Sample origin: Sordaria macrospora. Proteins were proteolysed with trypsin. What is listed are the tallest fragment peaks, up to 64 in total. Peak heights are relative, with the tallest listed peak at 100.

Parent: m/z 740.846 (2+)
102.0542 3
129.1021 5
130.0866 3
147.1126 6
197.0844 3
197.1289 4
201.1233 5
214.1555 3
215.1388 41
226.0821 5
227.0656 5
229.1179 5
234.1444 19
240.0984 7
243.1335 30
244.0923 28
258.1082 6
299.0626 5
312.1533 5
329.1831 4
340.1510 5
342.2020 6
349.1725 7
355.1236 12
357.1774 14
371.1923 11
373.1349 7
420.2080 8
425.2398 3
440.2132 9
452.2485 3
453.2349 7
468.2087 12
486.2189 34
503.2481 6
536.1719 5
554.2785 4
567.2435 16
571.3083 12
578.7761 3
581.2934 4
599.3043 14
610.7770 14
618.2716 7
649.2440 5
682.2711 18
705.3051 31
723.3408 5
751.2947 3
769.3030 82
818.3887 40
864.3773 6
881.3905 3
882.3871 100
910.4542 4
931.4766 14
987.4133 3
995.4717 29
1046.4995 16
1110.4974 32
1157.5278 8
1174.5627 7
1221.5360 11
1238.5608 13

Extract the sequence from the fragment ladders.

Precursor m/z 740.846 at 2+ works out to 1479.677 Da neutral mass.

Take water plus a proton (19.018) as the start and read the y series from the C-terminus:
y1 147.1126: +128.0948 = K
y2 234.1444: +87.0318 = S
y3 349.1725: +115.0281 = D
y4 420.2080: +71.0355 = A
y5 567.2435: +147.0355 = M(+15.99)
y6 682.2711: +115.0276 = D
y7 769.3030: +87.0319 = S
y8 882.3871: +113.0841 = L/I
y9 995.4717: +113.0846 = L/I
y10 1110.4974: +115.0257 = D
y11 1238.5608: +128.0634 = Q
Interval from the last y ion to the full peptide (MH+): 242.12 = a gap (could be E + L/I, or K + N, in either order)

The b ladder begins at 1.007 (a proton) and is read from the N-terminus:
b2 243.1335: +242.1262 = a gap (could be E + L/I, or K + N, in either order)
b3 371.1923: +128.0588 = Q
b4 486.2189: +115.0266 = D
b5 599.3043: +113.0854 = L/I

So far the sequence reads <242.1262>QDLLSDM(ox)ADSK, with masses in place of the unread parts. L stands for leucine or isoleucine, which have the same mass.

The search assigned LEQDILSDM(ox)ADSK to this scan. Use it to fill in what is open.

The gap of 242.1262 is LE, calculated 242.127.
Peptide mass: 1479.676 Da (calculated).

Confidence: confident, 99%
Assignments: [(147.1126, "y(1)+"), (234.1444, "y(2)+"), (349.1725, "y(3)+"), (420.2080, "y(4)+"), (567.2435, "y(5)+"), (682.2711, "y(6)+"), (769.3030, "y(7)+"), (882.3871, "y(8)+"), (995.4717, "y(9)+"), (1110.4974, "y(10)+"), (1238.5608, "y(11)+"), (243.1335, "b(2)+"), (371.1923, "b(3)+"), (486.2189, "b(4)+"), (599.3043, "b(5)+"), (129.1021, "y(1)-H2O+"), (130.0866, "y(1)-NH3+"), (503.2481, "y(5)-CH4SO+"), (618.2716, "y(6)-CH4SO+"), (705.3051, "y(7)-CH4SO+"), (751.2947, "y(7)-H2O+"), (818.3887, "y(8)-CH4SO+"), (864.3773, "y(8)-H2O+"), (931.4766, "y(9)-CH4SO+"), (1046.4995, "y(10)-CH4SO+"), (1174.5627, "y(11)-CH4SO+"), (1221.5360, "y(11)-NH3+"), (610.7770, "y(11)-H2O++"), (468.2087, "b(4)-H2O+"), (581.2934, "b(5)-H2O+"), (215.1388, "a(2)+"), (571.3083, "a(5)+"), (201.1233, "internal LS"), (229.1179, "internal DI"), (240.0984, "internal EQ-H2O"), (244.0923, "internal QD"), (258.1082, "internal EQ"), (342.2020, "internal DIL"), (355.1236, "internal EQD-H2O"), (357.1774, "internal QDI"), (373.1349, "internal EQD"), (102.0542, "E immonium")]